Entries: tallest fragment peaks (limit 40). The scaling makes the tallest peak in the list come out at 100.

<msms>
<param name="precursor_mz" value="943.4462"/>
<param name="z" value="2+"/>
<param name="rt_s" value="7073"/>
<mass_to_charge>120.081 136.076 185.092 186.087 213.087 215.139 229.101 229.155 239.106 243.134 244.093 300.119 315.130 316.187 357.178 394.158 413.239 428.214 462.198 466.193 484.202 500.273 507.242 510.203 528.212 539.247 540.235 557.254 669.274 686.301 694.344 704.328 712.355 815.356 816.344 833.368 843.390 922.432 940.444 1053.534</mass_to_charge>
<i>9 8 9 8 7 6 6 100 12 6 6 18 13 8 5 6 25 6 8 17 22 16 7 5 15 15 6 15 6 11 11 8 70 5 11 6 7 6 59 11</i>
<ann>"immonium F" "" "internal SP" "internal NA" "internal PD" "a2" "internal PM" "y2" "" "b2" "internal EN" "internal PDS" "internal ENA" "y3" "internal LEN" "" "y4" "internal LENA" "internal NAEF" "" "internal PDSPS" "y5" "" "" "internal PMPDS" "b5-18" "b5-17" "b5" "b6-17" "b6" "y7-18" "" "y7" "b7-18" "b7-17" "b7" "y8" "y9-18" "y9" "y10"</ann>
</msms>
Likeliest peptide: ELENAEFIPMPDSPSPL
Confidence in the match: very strong, 99%
Chemical formula: C84H128N18O29S
Share of listed intensity explained: 89%
Bonds covered: 11 of 16
From protein: Serine/threonine-protein kinase Nek9 (NEK9, Q8TD19)
Species: Homo sapiens
Precursor neutral mass: 1884.878 Da

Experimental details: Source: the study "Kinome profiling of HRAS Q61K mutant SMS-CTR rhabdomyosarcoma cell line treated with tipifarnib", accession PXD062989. The sample material stems from Homo sapiens. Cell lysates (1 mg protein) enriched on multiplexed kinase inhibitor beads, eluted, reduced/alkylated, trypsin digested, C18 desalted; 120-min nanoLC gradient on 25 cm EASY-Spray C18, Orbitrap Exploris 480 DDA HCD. The proteins had been digested by trypsin. Fragmentation used: HCD.